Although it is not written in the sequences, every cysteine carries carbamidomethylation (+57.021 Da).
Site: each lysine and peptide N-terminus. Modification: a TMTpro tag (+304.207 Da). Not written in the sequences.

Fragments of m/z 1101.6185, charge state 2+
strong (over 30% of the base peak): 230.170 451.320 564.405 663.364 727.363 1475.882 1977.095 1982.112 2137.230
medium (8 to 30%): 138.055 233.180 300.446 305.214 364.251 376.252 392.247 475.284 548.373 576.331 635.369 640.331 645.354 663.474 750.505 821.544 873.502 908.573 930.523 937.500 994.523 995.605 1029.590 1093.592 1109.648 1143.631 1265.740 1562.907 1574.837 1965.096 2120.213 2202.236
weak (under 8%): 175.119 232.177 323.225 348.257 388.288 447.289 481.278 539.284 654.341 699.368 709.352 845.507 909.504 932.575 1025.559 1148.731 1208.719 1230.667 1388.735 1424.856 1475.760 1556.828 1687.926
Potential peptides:
- SM[Oxidation]TSPLGVNSSASVIK (99%)
Mods: oxidation on M2 | Elemental formula: C82[13C]14H166N20[15N]4O31S | Theoretical neutral mass: 2201.2223 Da | Share of listed intensity explained: 68% | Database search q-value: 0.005 | Protein: Nascent polypeptide-associated complex subunit alpha, muscle-specific form (NACA, E9PAV3) | Protein positions: 607-622 | Order not shown by the fragments: P5-L6
Annotated peaks:
305.214  tag ion
364.251  a1
392.247  b1
451.320  y1
475.284  b2-CH4SO
481.278  internal PLGVN
539.284  b2
564.405  y2
576.331  b3-CH4SO
640.331  b3
663.364  b4-CH4SO
663.474  y3
699.368  a4
709.352  b4-H2O
727.363  b4
750.505  y4
821.544  y5
873.502  b6-CH4SO
908.573  y6
909.504  a6
930.523  b7-CH4SO
937.500  b6
994.523  b7
995.605  y7
1029.590  b8-CH4SO
1093.592  b8
1109.648  y8
1143.631  b9-CH4SO
1208.719  y9
1230.667  b10-CH4SO
1265.740  y10
1388.735  b12-CH4SO
1475.760  b13-CH4SO
1475.882  y12
1562.907  y13
1574.837  b14-CH4SO
1687.926  b15-CH4SO
2202.236  precursor

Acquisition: Origin (species): Homo sapiens. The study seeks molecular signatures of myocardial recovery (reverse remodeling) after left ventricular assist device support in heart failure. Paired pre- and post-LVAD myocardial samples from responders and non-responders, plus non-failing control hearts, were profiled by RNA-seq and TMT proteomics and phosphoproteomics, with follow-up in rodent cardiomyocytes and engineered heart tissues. Proteins were proteolysed with trypsin. The mass spectrometer used for acquisition was Q Exactive HF-X. Processing: isotope clusters collapsed and converted to charge 1; other peaks left as measured.